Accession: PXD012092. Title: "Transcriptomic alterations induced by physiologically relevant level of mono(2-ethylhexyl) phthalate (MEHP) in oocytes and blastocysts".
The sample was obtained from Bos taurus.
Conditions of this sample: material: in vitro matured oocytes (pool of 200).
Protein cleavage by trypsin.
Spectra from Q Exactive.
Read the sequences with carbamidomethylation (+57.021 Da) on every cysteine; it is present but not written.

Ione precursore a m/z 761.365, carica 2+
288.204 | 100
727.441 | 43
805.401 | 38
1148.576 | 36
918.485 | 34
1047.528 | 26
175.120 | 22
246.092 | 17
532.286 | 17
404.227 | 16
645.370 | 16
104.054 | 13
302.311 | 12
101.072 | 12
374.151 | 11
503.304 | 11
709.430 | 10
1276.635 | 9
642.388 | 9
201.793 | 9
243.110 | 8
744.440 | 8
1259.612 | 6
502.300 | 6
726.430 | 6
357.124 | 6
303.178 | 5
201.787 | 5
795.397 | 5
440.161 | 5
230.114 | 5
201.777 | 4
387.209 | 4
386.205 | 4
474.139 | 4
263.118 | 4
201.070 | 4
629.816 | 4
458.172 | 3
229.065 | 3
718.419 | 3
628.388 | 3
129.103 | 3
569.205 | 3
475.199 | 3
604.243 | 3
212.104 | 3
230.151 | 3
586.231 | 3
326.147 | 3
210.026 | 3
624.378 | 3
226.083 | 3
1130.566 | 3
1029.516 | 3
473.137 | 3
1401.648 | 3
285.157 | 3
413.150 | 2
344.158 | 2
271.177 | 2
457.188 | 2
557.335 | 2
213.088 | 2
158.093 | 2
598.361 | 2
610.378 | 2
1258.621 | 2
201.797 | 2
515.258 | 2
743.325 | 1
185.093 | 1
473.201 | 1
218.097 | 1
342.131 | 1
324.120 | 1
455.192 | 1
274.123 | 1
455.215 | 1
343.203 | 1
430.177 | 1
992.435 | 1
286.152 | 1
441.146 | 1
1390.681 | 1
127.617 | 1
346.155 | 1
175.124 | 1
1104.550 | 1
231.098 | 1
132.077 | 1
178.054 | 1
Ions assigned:
y1 +R	175.120
y2 +Q	303.178
y3 +T	404.227
y4 +Q	532.286
y5 +L	645.370
y6 +C	805.401
y7 +L	918.485
y8 +E	1047.528
y9 +T	1148.576
y10 +Q	1276.635
y11 +N	1390.681
b2 +MN	246.092
b3 +Q	374.151
b4 +T	475.199
b5 +E	604.243
y1-17	158.093
y2-17	286.152
y4-17	515.258
y8-18	1029.516
y9-18	1130.566
y10-18	1258.621
y10-17	1259.612
y10-18^2+	629.816
b2-17	229.065
b3-17	357.124
b4-18	457.188
b4-17	458.172
b5-18	586.231
a2	218.097
a3	346.155
int. QT-18	212.104
int. TE-18	213.088
int. QT	230.114
int. TE	231.098
int. NQ	243.110
int. LC	274.123
int. NQT-18	326.147
int. NQT	344.158
int. LCL	387.209
int. NQTE	473.201
Q immonium	101.072
M immonium	104.054
Sequences that fit:
1) MNQTELCLQTQR - 99%
Chemical formula: C60H104N20O22S2
Theoretical neutral mass: 1520.7075 Da
Matched intensity: 53%
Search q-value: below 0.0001
Precursor neutral mass: 1520.715 Da
Order not shown by the fragments: none